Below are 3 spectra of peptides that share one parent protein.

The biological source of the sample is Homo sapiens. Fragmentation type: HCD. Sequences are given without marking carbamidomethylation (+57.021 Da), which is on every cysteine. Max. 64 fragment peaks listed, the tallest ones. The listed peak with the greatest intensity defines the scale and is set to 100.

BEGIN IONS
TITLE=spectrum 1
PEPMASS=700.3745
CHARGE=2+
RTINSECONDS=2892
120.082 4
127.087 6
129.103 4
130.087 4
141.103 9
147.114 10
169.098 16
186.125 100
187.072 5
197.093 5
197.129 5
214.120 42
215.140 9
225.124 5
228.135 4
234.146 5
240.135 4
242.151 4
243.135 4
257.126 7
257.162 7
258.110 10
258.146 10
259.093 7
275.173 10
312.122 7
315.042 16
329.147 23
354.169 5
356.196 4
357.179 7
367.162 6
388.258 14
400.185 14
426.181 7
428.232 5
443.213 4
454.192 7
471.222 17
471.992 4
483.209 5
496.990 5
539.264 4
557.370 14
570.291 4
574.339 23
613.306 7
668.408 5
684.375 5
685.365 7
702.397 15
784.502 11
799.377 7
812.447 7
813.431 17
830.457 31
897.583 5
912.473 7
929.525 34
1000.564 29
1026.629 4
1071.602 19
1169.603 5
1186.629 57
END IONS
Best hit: NVDAAVQQWLQK (99%)
Marked peaks:
129.103 → y_1-H2O
130.087 → y_1-NH3
147.114 → y_1
186.125 → a_2
187.072 → int(DA)
197.093 → b_2-NH3
214.120 → b_2
228.135 → int(VQ)
242.151 → int(LQ)
257.126 → int(QQ)
257.162 → y_2-H2O
258.110 → int(DAA)
258.146 → y_2-NH3
275.173 → y_2
312.122 → b_3-NH3
329.147 → b_3
356.196 → int(VQQ)
357.179 → int(VDAA)
388.258 → y_3
400.185 → b_4
428.232 → int(QWL)
454.192 → b_5-NH3
471.222 → b_5
570.291 → b_6
574.339 → y_4
685.365 → y_5-NH3
702.397 → y_5
813.431 → y_6-NH3
830.457 → y_6
929.525 → y_7
1000.564 → y_8
1071.602 → y_9
1169.603 → y_10-NH3
1186.629 → y_10

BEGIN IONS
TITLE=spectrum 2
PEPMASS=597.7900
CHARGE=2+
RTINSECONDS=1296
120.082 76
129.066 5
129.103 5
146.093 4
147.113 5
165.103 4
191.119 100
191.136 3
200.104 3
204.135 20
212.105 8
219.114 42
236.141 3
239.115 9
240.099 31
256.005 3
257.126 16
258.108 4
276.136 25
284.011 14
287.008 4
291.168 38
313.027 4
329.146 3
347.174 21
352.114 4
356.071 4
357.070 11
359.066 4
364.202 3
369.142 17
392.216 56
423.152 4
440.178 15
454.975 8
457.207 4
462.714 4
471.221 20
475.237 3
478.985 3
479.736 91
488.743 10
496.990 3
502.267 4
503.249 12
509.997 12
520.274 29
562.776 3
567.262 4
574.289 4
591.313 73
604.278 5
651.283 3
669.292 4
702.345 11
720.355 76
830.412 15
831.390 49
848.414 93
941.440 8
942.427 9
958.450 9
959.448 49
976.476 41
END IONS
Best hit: AFQQEAQTSGK (90%)
Marked peaks:
120.082 → imm. F
129.103 → y_1-H2O
147.113 → y_1
191.119 → a_2
200.104 → int(AQ)
204.135 → y_2
219.114 → b_2
240.099 → int(QE-H2O)
257.126 → int(QQ)
258.108 → int(QE)
276.136 → int(FQ)
291.168 → y_3
329.146 → int(QEA)
347.174 → b_3
392.216 → y_4
457.207 → int(QQEA)
475.237 → b_4
479.736 → y_9-H2O(2+)
488.743 → y_9(2+)
502.267 → y_5-H2O
503.249 → y_5-NH3
520.274 → y_5
574.289 → y_6-NH3
591.313 → y_6
604.278 → b_5
702.345 → y_7-H2O
720.355 → y_7
830.412 → y_8-H2O
831.390 → y_8-NH3
848.414 → y_8
959.448 → y_9-NH3
976.476 → y_9

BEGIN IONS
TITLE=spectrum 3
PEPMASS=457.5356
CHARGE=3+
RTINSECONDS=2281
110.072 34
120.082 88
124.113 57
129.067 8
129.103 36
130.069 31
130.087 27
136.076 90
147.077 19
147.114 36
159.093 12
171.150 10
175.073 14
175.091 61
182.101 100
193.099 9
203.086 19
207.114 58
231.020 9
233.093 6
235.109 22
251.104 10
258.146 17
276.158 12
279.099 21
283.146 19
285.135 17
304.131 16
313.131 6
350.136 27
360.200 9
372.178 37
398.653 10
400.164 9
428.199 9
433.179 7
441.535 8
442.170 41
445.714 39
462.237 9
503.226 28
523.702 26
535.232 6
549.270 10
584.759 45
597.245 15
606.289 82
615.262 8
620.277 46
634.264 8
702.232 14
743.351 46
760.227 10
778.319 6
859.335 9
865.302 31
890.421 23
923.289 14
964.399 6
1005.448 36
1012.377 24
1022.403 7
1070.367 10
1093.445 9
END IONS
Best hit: MAYDFHGSWEK (99%)
Marked peaks:
110.072 → imm. H
120.082 → imm. F
129.103 → y_1-H2O
130.069 → y_2-NH3(2+)
130.087 → y_1-NH3
136.076 → imm. Y
147.114 → y_1
159.093 → imm. W
175.091 → a_2
203.086 → b_2
207.114 → int(AY-CO)
235.109 → int(AY)
251.104 → int(YD-CO)
258.146 → y_2-H2O
276.158 → y_2
279.099 → int(YD)
285.135 → int(FH)
350.136 → int(AYD)
372.178 → y_6(2+)
400.164 → int(DFH)
445.714 → y_7(2+)
462.237 → y_3
503.226 → y_8(2+)
549.270 → y_4
584.759 → y_9(2+)
606.289 → y_5
620.277 → y_10(2+)
743.351 → y_6
890.421 → y_7
1005.448 → y_8

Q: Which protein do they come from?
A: Chitotriosidase-1 (CHIT1, Q13231).

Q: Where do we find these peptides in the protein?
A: AFQQEAQTSGK (165-175), MAYDFHGSWEK (210-220), NVDAAVQQWLQK (242-253).

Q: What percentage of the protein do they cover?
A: Together they cover 34 out of 466 residues (7%).